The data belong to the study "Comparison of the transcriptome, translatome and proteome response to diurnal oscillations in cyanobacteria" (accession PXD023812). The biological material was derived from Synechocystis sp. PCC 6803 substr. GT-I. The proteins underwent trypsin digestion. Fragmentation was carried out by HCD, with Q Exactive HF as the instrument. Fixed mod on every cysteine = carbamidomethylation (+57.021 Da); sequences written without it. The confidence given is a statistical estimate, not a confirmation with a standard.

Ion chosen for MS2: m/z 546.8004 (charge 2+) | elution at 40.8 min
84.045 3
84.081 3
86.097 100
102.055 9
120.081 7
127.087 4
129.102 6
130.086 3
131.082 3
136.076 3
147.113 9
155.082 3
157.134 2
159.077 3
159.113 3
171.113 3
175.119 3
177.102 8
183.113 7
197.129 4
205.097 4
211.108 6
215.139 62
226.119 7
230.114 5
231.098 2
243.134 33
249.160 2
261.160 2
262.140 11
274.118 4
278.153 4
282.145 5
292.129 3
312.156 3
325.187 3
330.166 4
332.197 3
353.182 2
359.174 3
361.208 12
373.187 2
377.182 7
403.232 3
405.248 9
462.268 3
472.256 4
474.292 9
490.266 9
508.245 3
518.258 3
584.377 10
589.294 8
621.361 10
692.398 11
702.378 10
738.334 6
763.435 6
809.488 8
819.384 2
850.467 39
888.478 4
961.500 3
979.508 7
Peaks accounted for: 86.097 [immonium L/I]; 215.139 [a2]; 850.467 [y8]; 243.134 [b2]; 361.208 [y3]; 692.398 [y6]; 262.140 [y2]; 621.361 [y5]; 474.292 [y4]; 147.113 [y1]; 102.055 [immonium E]; 120.081 [immonium F]; 377.182 [internal SAAF]; 979.508 [y9]; 763.435 [y7]; 129.102 [y1-H2O]; 230.114 [internal SAA]; 330.166 [b3]; 159.077 [internal SA]; 130.086 [y1-NH3]; 332.197 [internal AFL]; 961.500 [y9-H2O]; 84.045 [immonium E-H2O]; 84.081 [immonium K-NH3]; 312.156 [b3-H2O]; 131.082 [internal SA-CO]; 261.160 [internal FL]
Top candidate: LESAAFLVDK [confident]
PTMs: none
Error: -0.0 ppm
Share of listed intensity explained: 69%
Bonds covered: 9 of 9
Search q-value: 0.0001
Protein: Sll1308 protein (sll1308, P73591)
Protein positions: 44-53
Measured neutral mass: 1091.586 Da
Order not shown by the fragments: none
Likely also present: GFSVIADEVR, 2+, precursor 546.79. Ions: 175.119 [y1]; 205.097 [b2]; 292.129 [b3]; 403.232 [y3]; 518.258 [y4]; 589.294 [y5]; 702.378 [y6]; 819.384 [b8]; 888.478 [y8]